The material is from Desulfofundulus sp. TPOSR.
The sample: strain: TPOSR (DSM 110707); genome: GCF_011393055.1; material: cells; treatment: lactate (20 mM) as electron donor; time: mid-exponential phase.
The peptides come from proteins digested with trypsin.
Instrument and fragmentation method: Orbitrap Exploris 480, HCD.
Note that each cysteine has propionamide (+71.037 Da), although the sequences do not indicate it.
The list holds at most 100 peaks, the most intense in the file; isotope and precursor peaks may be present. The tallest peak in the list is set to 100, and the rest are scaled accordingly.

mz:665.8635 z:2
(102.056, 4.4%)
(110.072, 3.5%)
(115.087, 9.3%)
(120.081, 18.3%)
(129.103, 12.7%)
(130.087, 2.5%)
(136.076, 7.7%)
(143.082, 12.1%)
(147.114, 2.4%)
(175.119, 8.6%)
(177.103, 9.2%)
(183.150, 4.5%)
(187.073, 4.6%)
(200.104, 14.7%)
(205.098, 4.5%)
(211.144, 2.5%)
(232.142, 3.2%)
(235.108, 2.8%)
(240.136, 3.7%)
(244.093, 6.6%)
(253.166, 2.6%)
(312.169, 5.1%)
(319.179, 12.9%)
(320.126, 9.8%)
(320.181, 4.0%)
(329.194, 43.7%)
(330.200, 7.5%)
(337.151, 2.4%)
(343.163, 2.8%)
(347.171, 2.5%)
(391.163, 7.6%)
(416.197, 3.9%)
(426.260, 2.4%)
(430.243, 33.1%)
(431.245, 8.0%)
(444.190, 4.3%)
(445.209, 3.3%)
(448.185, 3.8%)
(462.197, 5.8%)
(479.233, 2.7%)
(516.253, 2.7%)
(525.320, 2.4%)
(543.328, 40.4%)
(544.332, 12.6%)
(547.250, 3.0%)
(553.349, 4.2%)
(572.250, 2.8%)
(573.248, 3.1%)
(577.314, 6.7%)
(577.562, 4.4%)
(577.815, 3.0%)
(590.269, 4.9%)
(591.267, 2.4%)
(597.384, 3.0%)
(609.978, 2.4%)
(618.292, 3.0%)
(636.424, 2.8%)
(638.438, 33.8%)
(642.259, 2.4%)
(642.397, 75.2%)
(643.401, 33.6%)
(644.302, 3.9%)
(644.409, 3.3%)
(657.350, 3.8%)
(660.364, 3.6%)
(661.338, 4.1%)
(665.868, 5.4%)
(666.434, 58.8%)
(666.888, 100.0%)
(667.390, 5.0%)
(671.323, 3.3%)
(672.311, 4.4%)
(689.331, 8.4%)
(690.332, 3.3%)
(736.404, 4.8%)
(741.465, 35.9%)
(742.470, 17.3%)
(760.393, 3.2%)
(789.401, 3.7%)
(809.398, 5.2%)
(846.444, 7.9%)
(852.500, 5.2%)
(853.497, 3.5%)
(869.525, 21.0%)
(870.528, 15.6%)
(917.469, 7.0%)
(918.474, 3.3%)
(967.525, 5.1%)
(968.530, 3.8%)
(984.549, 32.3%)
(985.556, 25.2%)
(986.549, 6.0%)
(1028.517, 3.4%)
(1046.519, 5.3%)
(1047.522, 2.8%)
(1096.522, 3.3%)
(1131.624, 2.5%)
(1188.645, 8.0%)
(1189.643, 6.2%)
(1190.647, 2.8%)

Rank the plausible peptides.
- AAGFDQVVLTPGR [confident, 99%]

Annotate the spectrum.
  175.119 y1
  232.142 y2
  329.194 y3
  430.243 y4
  543.328 y5
  642.397 y6
  741.465 y7
  869.525 y8
  984.549 y9
  1131.624 y10
  1188.645 y11
  143.082 b2
  200.104 b3
  347.171 b4
  462.197 b5
  689.331 b7
  312.169 y3-17
  525.320 y5-18
  852.500 y8-17
  426.260 y8-18^2+
  967.525 y9-17
  444.190 b5-18
  572.250 b6-18
  671.323 b7-18
  115.087 a2
  319.179 a4
  661.338 a7
  657.350 p-17^2+
  665.868 p^2+
  177.103 int. GF-28
  205.098 int. GF
  244.093 int. DQ
  320.126 int. GFD
  343.163 int. DQV
  391.163 int. FDQ
  448.185 int. GFDQ
  120.081 F immonium
  320.181 a4 M+1
  330.200 y3 M+1
  431.245 y4 M+1
  544.332 y5 M+1
  643.401 y6 M+1
  644.409 y6 M+2
  690.332 b7 M+1
  742.470 y7 M+1
  853.497 y8-17 M+1
  870.528 y8 M+1
  968.530 y9-17 M+1
  985.556 y9 M+1
  1189.643 y11 M+1
  1190.647 y11 M+2